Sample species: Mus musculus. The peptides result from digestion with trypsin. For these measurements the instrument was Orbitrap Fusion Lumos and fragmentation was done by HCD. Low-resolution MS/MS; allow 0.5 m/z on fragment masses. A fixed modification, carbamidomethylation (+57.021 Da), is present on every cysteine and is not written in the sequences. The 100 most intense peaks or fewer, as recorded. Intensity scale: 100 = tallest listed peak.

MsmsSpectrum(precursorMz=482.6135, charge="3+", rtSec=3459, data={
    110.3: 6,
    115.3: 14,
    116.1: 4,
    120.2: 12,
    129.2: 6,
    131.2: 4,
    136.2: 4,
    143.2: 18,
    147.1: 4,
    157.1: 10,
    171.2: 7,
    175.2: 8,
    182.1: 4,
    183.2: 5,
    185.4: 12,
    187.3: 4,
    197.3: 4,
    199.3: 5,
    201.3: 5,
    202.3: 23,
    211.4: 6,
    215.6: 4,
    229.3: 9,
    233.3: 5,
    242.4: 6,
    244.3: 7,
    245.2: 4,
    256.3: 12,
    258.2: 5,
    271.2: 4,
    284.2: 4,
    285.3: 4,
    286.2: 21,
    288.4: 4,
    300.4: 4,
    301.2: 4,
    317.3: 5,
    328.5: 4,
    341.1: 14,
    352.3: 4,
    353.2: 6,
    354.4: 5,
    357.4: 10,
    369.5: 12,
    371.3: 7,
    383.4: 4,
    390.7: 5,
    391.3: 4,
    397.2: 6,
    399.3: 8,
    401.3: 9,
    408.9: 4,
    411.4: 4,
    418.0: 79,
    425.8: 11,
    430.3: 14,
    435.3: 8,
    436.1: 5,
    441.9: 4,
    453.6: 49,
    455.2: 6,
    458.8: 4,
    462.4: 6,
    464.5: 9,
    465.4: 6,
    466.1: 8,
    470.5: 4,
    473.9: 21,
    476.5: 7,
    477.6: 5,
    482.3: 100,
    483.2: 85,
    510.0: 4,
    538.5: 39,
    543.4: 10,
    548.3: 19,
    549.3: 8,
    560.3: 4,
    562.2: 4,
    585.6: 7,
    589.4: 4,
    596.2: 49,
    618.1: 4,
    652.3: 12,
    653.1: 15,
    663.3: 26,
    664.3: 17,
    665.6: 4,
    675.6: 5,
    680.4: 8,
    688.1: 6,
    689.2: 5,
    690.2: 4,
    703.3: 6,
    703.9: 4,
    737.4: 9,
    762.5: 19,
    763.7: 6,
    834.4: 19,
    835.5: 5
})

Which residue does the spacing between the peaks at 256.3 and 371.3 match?
For a gap of 115.0, the match is aspartate (D), with residue mass 115.0.

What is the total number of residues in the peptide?
A total of 15 residues.

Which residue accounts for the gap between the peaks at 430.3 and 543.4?
The peaks are 113.1 apart, matching leucine or isoleucine (L/I) with residue mass 113.1.

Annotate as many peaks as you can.
418.0 (y8^2+) | 596.2 (y12^2+) | 453.6 (y9^2+) | 538.5 (y11^2+) | 834.4 (y8) | 143.2 (b2) | 430.3 (y4) | 256.3 (b3) | 652.3 (y13^2+) | 369.5 (y7^2+) | 543.4 (y5) | 157.1 (y1-H2O) | 737.4 (y7) | 680.4 (y6) | 175.2 (y1) | 371.3 (b4) | 688.1 (y14^2+) | 110.3 (immonium H) | 317.3 (y3) | 835.5 (y8 iso1)

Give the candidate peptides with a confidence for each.
AALDGLAPGHLLAAR
Match confidence: high

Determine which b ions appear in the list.
b2, b3 and b4.

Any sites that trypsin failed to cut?
No site was missed.

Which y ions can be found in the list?
y1, y3, y4, y5, y6, y7, y8, y9, y11, y12, y13 and y14.

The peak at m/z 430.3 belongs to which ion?
The peak at m/z 430.3 is y4: the last 4 residues (LAAR), charge 1+.